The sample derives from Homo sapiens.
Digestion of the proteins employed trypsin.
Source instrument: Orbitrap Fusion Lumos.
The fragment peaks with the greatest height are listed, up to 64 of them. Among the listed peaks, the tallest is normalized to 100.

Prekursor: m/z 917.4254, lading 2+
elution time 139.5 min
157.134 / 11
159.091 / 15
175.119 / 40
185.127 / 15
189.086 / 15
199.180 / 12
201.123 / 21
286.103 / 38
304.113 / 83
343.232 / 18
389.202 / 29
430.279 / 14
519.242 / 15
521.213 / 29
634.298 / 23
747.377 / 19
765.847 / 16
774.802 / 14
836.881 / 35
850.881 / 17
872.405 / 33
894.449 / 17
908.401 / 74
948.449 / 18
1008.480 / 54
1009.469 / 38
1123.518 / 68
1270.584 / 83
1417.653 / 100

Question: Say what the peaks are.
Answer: {"175.12": "y1", "189.09": "b2", "286.10": "b3-H2O", "304.11": "b3", "521.21": "y4", "634.30": "y5", "747.38": "y6", "894.45": "y7", "1123.52": "y9", "1270.58": "y10", "1417.65": "y11"}

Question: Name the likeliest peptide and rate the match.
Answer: TSDIFFDNFIIC[Carbamidomethyl]ADR
Conf.: 99%